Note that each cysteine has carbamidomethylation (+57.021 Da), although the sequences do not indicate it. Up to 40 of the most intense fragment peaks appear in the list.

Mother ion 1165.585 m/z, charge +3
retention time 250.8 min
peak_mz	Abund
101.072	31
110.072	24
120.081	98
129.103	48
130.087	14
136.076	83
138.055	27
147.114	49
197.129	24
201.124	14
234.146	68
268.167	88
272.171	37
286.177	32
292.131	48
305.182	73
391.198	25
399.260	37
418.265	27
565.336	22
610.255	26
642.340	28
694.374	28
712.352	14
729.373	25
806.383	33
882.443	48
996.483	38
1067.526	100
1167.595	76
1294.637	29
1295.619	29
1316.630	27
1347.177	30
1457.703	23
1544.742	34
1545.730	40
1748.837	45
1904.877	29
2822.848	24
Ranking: {"ATLINESPVLSYMDLVGFSYQVANGMEFLASK": 0.99}
Molecular formula: C158H244N36O49S2
Theoretical neutral mass: 3493.7149 Da
Protein's organism: Homo sapiens
Residues the ladder does not order: A1-L3, N5-E6, P8-V16, G17-F18, Q21-V22, G25-M26
Ion assignments: 101.072: imm. Q | 120.081: imm. F | 129.103: y_1-H2O | 130.087: y_1-NH3 | 136.076: imm. Y | 147.114: y_1 | 197.129: internal PV | 201.124: y_4-NH3++ | 234.146: y_2 | 268.167: b_3-H2O | 286.177: b_3 | 292.131: internal YQ | 305.182: y_3 | 391.198: internal YQV | 399.260: b_4 | 418.265: y_4 | 565.336: y_5 | 642.340: b_6 | 694.374: y_6 | 712.352: b_7-NH3 | 729.373: b_7 | 882.443: y_8 | 996.483: y_9 | 1067.526: y_10 | 1294.637: y_12 | 1457.703: y_13 | 1544.742: y_14 | 1748.837: y_16

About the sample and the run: Species: Homo sapiens. Recorded for this sample: material: cells; extract: HLA class I bound peptides (immunoprecipitation); fraction: SCX fraction 3. Note that fragmentation was by HCD.